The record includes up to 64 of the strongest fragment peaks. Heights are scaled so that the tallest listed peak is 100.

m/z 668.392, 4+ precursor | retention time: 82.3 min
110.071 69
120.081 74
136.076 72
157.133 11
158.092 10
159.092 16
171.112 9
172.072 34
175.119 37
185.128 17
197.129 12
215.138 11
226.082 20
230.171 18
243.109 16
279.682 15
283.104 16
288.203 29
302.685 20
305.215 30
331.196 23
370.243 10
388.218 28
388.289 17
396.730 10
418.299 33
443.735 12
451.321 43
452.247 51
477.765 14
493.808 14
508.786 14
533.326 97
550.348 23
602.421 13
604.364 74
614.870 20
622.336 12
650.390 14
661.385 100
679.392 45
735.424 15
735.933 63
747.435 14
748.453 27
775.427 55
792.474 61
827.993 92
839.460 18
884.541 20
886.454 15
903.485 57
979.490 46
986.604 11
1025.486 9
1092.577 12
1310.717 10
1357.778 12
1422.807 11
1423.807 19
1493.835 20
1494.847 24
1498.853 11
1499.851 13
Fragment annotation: imm. H 110.071, int LA-CO 157.133, y(1)-NH3+ 158.092, int GN 172.072, y(1)+ 175.119, int LA 185.128, int NQ 243.109, y(2)+ 288.203, tag ion 305.215, b(1)+ 418.299, y(5)++ 493.808, b(2)+ 533.326, y(6)++ 550.348, b(3)+ 604.364, y(7)++ 614.870, b(4)+ 661.385, y(8)++ 679.392, y(9)++ 735.933, a(5)+ 747.435, b(5)+ 775.427, y(10)++ 792.474, y(11)++ 827.993, y(12)++ 884.541, b(6)-NH3+ 886.454, b(6)+ 903.485, y(5)+ 986.604, y(8)+ 1357.778
Likeliest peptide: (tmtpro)-LDAGNQLALIEELHK(tmtpro)EIR [0.99]
Chemical formula: C106[13C]14H202N28[15N]4O35 | Share of listed intensity explained: 58% | Bonds covered: 15 of 17 | Source protein: Stalled ribosome sensor GCN1 (GCN1, Q92616) | Protein positions: 2223-2240 | Protein's organism: Homo sapiens | Residues whose order the peaks leave open: H14-E16

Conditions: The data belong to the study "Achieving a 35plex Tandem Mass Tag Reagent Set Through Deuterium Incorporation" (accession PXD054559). The origin of the sample is Homo sapiens. The sample: material: cells. Proteolytic enzyme: trypsin. Fragmentation: HCD.